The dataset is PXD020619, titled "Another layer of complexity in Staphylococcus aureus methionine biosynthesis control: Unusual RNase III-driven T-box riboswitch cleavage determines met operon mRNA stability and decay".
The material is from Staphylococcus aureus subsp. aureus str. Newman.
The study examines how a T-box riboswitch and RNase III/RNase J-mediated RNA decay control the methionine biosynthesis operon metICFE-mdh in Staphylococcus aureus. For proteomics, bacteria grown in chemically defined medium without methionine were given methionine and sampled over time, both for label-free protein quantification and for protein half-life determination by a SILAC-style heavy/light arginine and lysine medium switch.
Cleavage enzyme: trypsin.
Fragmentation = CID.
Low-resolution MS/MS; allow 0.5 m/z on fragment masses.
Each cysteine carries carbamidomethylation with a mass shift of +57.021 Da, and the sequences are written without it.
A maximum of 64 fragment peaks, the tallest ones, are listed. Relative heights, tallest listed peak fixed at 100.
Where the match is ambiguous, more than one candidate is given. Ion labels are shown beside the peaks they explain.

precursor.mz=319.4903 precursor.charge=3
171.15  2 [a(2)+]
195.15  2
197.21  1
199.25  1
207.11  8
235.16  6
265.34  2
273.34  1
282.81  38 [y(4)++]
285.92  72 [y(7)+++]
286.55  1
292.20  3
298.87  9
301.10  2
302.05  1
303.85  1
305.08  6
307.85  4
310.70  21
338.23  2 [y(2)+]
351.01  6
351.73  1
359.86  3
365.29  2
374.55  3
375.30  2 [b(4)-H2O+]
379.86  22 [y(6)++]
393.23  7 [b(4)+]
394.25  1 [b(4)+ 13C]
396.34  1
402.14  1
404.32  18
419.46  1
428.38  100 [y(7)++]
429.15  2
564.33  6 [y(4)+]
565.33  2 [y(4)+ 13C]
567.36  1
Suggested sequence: TPGHPEYR (prob. 0.98)
Elemental formula: C42H61N13O13; Theoretical neutral mass: 955.4512 Da; Matched intensity: 70%; Backbone bonds with an ion: 4 of 7; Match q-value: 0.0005; Taxon: Staphylococcus aureus